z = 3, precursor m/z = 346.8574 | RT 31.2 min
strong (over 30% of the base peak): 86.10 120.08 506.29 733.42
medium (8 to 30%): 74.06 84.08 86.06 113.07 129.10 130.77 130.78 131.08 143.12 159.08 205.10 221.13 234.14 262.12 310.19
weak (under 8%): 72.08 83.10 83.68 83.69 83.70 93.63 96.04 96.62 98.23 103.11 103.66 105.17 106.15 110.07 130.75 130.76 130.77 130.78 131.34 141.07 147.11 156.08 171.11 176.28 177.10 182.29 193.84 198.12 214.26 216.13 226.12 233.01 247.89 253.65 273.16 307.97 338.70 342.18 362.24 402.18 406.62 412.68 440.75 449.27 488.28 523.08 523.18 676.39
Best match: GTFGGLGSKSK (almost certain)
Molecular formula: C45H75N13O15 | Bonds covered: 9 of 10 | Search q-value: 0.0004 | From protein: Neuroblast differentiation-associated protein AHNAK (AHNAK, Q09666) | Protein positions: 5823-5833 | Precursor neutral mass: 1037.550 Da | Order taken from the database: G1-T2
Interpreted peaks:
ion	m/z
y1 +K	147.11
y1++	74.06
y2 +S	234.14
y3 +K	362.24
y4 +S	449.27
y5 +G	506.29
y5++	253.65
y6++ +L	310.19
y7 +G	676.39
y7++	338.70
y8 +G	733.42
y9++ +F	440.75
b2 +GT	159.08
y1-H2O	129.10
y2-H2O	216.13
y5-H2O	488.28
b2-H2O	141.07
b5-H2O	402.18
a2	131.08
int GL-CO	143.12
int GL	171.11
int FG-CO	177.10
int FG	205.10
int FGG	262.12
int GSK	273.16
imm(K-NH3)	84.08
imm(L/I)	86.10
imm(F)	120.08

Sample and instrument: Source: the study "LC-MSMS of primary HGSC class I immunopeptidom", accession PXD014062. The specimen is from Homo sapiens. No enzymatic digestion preceded the measurement of these peptides. The instrument in this experiment was Q Exactive HF.